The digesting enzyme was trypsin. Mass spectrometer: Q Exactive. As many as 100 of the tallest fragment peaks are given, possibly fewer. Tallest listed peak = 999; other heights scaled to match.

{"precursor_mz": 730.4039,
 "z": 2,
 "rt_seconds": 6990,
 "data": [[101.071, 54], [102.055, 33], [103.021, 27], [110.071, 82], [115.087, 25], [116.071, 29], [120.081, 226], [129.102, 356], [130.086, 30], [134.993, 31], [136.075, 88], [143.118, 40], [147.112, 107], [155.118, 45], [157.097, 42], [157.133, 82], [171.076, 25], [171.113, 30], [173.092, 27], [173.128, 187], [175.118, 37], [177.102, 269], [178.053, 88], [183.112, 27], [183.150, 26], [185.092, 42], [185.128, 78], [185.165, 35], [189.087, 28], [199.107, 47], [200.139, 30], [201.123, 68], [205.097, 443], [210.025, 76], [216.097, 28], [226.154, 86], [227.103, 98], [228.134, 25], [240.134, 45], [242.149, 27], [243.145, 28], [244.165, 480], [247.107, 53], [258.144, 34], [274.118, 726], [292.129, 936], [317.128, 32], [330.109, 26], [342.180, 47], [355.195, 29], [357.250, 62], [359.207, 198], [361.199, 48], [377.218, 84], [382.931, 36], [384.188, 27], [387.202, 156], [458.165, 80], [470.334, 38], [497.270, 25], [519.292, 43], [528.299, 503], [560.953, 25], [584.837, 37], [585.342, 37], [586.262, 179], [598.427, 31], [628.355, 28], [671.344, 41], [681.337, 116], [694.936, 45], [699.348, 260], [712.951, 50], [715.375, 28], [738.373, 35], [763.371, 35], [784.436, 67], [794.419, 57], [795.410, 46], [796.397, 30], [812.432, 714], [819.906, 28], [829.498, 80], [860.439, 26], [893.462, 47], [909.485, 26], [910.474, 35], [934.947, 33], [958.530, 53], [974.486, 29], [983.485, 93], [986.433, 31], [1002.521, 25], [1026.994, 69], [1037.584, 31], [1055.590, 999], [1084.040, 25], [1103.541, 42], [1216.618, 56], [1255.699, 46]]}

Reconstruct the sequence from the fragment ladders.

Neutral precursor mass: 1458.793 Da, from m/z 730.4039 at charge 2+.

y ions read from the C-terminal end; the starting point is water plus a proton (19.018):
y1 147.112: +128.094 = K
y2 244.165: +97.053 = P
y3 357.250: +113.085 = L/I
y4 470.334: +113.084 = L/I
y5 598.427: +128.093 = K
y7 829.498: +231.071 = a gap that fits A + C(+57.02) (order open)
y8 958.530: +129.032 = E
y9 1055.590: +97.060 = P
y11 1255.699: +200.109 = a gap that fits L/I + S, or T + V (order open)
Mass difference, last y ion to MH+: 204.10 = a gap that fits F + G (order open)

The b-ion series, read from the N-terminus, with a start of 1.007 (one proton):
b2 205.097: +204.090 = a gap that fits F + G (order open)
b3 292.129: +87.032 = S
b ion 1103.541: +811.412 = a stretch that the mass alone does not identify
How far from the last b ion to MH+ minus water? 338.25 = a stretch that the mass alone does not identify

The complement of y 1055.590 lies 113.09 from b 292.129: L/I

Reading, N- to C-terminus: [204.090]SLPE[231.071]KLLPK (unresolved stretches are given as masses). L is written for L/I.

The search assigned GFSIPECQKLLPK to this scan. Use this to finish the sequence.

The gap of 204.090 is GF, calculated 204.090.
The gap of 231.071 is CQ, calculated 231.068.
Peptide mass: 1458.790 Da (calculated).

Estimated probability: 99%
Fragment assignments: 147.11 y1; 244.17 y2; 357.25 y3; 470.33 y4; 598.43 y5; 829.50 y7; 958.53 y8; 1055.59 y9; 528.30 y9^2; 584.84 y10^2; 1255.70 y11; 628.36 y11^2; 205.10 b2; 292.13 b3; 1103.54 b10; 129.10 y1-18; 130.09 y1-17; 226.15 y2-18; 1037.58 y9-18; 519.29 y9-18^2; 274.12 b3-18; 387.20 b4-18; 177.10 a2; 173.13 SI-28 internal; 183.11 SI-18 internal; 199.11 PE-28 internal; 201.12 SI internal; 227.10 PE internal; 330.11 PEC internal; 586.26 PECQK internal; 699.35 PECQKL internal; 101.07 imm Q; 102.06 imm E; 120.08 imm F; 585.34 y10^2+i